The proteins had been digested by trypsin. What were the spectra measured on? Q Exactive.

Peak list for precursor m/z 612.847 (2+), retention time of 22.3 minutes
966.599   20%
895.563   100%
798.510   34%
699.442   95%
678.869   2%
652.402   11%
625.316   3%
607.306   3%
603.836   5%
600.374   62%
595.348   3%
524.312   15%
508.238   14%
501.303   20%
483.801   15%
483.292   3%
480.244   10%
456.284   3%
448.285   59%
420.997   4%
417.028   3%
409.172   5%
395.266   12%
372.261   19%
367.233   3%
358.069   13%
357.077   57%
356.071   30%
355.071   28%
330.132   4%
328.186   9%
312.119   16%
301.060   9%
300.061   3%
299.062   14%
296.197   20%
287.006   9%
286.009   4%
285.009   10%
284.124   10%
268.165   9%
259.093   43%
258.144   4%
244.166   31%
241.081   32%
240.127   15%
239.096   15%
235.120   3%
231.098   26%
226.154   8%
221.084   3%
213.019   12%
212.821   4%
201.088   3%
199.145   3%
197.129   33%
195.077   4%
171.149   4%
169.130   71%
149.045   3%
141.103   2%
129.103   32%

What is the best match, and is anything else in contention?
EEAPVVVEKPK, 0.99

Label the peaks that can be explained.
129.103  y1-H2O
171.149  internal-VV-CO
197.129  internal-PV
199.145  internal-VV
201.088  internal-EA
226.154  y2-H2O
231.098  a2
241.081  b2-H2O
244.166  y2
258.144  internal-EK
259.093  b2
268.165  internal-APV
296.197  internal-PVV
312.119  b3-H2O
328.186  internal-VVE
330.132  b3
367.233  internal-APVV
372.261  y3
395.266  internal-PVVV
409.172  b4-H2O
448.285  y8²⁺
456.284  internal-VVEK
483.292  y4-H2O
483.801  y9²⁺
501.303  y4
508.238  b5-H2O
524.312  internal-PVVVE
600.374  y5
603.836  parent-H2O²⁺
607.306  b6-H2O
625.316  b6
652.402  internal-PVVVEK
699.442  y6
798.510  y7
895.563  y8
966.599  y9

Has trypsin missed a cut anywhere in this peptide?
No.

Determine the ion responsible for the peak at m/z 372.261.
m/z 372.261: y3, the last 3 residues (KPK), charge 1+.

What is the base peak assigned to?
It is y8 at m/z 895.563: the last 8 residues (PVVVEKPK), charge 1+.

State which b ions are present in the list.
b2, b3 and b6.